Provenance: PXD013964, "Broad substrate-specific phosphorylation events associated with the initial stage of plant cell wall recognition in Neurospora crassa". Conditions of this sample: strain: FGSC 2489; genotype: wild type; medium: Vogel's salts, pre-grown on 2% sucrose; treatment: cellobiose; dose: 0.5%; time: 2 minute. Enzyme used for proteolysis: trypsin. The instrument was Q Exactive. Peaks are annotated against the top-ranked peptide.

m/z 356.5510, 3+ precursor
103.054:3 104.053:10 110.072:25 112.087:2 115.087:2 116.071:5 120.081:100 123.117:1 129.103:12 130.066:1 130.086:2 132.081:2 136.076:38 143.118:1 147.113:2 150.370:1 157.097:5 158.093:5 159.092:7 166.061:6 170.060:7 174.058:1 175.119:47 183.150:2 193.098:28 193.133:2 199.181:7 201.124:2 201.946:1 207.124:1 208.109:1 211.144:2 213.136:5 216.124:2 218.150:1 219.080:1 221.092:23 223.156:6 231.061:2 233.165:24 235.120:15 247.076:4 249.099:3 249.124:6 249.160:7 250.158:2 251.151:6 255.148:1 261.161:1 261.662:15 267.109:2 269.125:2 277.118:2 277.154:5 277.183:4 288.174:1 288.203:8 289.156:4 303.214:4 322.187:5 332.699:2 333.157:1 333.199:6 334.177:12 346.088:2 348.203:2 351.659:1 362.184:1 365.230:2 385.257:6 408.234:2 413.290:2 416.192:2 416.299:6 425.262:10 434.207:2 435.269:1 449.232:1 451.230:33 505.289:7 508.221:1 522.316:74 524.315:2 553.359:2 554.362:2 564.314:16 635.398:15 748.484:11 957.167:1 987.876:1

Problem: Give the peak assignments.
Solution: y1+ 175.119, y2+ 288.203, y3+ 425.262, y3++ 213.136, y4+ 522.316, y4++ 261.662, y5+ 635.398, y6+ 748.484, b2+ 157.097, y1-NH3+ 158.093, y3-NH3+ 408.234, y4-NH3+ 505.289, a2+ 129.103, internal-GYL 334.177, internal-LPH 348.203, imm(H) 110.072, imm(R-NH3) 112.087, imm(Y) 136.076

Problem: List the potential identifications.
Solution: VGYLLPHIR
Probability correct: 0.99

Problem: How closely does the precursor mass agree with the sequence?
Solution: theoretical_mz=356.5502; error=+2.3 ppm.

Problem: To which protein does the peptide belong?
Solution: Leucine--tRNA ligase, mitochondrial (leu-5, P15181), residues 353 to 361.

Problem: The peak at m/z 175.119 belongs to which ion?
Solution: The ion at m/z 175.119 is y1+, corresponding to the last residue (R), charge 1+.